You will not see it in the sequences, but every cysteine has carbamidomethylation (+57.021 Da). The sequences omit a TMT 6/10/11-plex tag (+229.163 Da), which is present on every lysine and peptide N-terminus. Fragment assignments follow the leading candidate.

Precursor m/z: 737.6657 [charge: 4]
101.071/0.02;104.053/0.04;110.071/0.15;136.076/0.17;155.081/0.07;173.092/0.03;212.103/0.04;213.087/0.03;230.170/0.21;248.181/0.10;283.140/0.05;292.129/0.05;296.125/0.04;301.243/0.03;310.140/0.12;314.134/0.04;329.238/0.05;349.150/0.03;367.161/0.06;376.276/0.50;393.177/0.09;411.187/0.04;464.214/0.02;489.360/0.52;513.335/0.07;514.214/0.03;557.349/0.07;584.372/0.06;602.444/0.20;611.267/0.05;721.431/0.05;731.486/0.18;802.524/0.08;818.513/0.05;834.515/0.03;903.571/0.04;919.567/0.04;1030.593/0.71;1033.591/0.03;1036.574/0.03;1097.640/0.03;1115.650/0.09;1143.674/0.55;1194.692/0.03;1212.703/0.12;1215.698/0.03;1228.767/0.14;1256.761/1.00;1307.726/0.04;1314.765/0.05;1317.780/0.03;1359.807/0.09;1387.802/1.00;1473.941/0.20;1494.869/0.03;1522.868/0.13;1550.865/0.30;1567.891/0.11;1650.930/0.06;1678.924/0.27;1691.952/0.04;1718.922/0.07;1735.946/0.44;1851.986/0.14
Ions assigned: 376.276: y1, 489.360: y2, 602.444: y3, 802.524: y5, 903.571: y6, 1115.650: y8, 1212.703: y9, 731.486: b3, 818.513: b4, 1030.593: b6, 1143.674: b7, 1256.761: b8, 1387.802: b9, 1550.865: b10, 1678.924: b11, 1735.946: b12, 1097.640: y8-H2O, 1194.692: y9-H2O, 1718.922: b12-NH3, 1228.767: a8, 1359.807: a9, 1522.868: a10, 1650.930: a11, 155.081: internal-GP, 173.092: internal-TA, 213.087: internal-PD, 283.140: internal-QGP, 292.129: internal-YQ, 296.125: internal-PDT-H2O, 310.140: internal-PPD, 314.134: internal-PDT, 349.150: internal-YQG, 367.161: internal-GPPD, 411.187: internal-PPDT, 514.214: internal-PDTAE, 611.267: internal-PPDTAE, 101.071: Imm-Q, 104.053: Imm-M, 136.076: Imm-Y, 230.170: cleaved tag
Ranked matches:
1) GSKSPDLLMYQGPPDTAEIIK (high)
Modifications: only the fixed ones | Protein's organism: Homo sapiens | Measured neutral mass: 2946.634 Da | Residues the ladder does not order: G1-K3, P5-D6, P14-D15, A17-E18

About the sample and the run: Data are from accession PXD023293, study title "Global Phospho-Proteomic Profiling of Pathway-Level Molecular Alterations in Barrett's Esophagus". The specimen is from Homo sapiens. Experimental condition: material: esophageal biopsy; multiplexed: Barrett's esophagus, paired adjacent normal and non-Barrett's control biopsies. Protease for the digest: trypsin. Recorded on Q Exactive HF-X. The peak lists were processed by MaxQuant, which moves fragments of known charge to their 1+ m/z.